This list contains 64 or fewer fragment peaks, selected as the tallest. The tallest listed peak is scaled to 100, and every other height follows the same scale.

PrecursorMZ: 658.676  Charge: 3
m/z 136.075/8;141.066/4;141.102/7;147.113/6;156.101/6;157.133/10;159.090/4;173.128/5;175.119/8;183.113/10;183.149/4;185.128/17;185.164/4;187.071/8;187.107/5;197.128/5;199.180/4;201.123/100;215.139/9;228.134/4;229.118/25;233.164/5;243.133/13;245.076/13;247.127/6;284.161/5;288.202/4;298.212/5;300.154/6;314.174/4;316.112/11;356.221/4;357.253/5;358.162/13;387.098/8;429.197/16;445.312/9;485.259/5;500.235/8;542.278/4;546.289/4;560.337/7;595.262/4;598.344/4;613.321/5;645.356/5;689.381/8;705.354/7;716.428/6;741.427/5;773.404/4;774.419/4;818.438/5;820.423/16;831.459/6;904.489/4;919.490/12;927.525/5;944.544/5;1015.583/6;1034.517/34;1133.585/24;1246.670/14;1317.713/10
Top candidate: DLADELALVDVMEDK[Carbamidomethyl]LK 65%; alternatively DLADELALVDVMEDKLK[Carbamidomethyl] 5%
Localization is not certain.
Neutral mass: 1973.006 Da
Identified fragments (best match):
m/z 201.123: a2
m/z 1034.517: y8
m/z 229.118: b2
m/z 1133.585: y9
m/z 185.128: int LA
m/z 429.197: int LADE
m/z 820.423: y6
m/z 1246.670: y10
m/z 358.162: int DEL
m/z 243.133: int EL
m/z 245.076: int DE
m/z 919.490: y7
m/z 316.112: int ADE
m/z 1317.713: y11
m/z 157.133: int LA-CO
m/z 215.139: int EL-CO
m/z 445.312: y3
m/z 187.071: int AD
m/z 689.381: y5
m/z 560.337: y4
m/z 147.113: y1
m/z 300.154: b3
m/z 298.212: int LAL

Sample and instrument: Biological source: Mus musculus. Digestion enzyme: trypsin. Which instrument and fragmentation? Q Exactive Plus and HCD.